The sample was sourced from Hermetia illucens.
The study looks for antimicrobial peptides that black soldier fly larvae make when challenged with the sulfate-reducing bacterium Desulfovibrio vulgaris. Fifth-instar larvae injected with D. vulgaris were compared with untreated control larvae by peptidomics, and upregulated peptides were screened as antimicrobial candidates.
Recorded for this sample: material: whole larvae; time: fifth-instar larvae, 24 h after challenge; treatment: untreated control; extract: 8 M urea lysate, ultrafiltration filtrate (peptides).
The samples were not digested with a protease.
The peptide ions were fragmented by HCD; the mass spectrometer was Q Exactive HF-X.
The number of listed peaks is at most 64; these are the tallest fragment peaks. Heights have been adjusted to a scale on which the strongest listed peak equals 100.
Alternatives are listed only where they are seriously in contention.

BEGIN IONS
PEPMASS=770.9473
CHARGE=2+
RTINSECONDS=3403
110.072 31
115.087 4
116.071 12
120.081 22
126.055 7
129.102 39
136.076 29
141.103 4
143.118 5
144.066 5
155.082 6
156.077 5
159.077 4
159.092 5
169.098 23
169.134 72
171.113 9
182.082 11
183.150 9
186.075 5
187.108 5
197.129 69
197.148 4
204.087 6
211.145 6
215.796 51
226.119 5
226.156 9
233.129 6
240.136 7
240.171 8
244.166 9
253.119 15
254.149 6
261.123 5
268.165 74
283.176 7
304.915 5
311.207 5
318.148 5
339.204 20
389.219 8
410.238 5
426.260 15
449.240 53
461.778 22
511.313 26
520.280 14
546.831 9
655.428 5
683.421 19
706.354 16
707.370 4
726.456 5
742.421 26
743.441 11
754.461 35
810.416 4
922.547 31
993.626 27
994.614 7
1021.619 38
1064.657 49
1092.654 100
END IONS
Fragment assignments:
- 182.082: y1
- 253.119: y2
- 449.240: y4
- 520.280: y5
- 683.421: b7
- 754.461: b8
- 426.260: b9^2
- 922.547: b10
- 461.778: b10^2
- 1021.619: b11
- 511.313: b11^2
- 1092.654: b12
- 546.831: b12^2
- 115.087: a2
- 655.428: a7
- 993.626: a11
- 1064.657: a12
- 240.136: internal APA
- 268.165: internal PAV
- 339.204: internal APAV
- 136.076: Imm-Y
Possible peptides:
1) AAVRTAIAPAVAPVAY, probability 99%
Modifications: none
Elemental formula: C71H117N19O19
Monoisotopic mass: 1539.8773 Da
Precursor error: +1.8 ppm
Matched intensity: 52%
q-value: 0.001
Protein match: Calphotin-like (HERILL_LOCUS5707, A0A7R8UL47)
Stretches of unproven order: A1-I7, P13-V14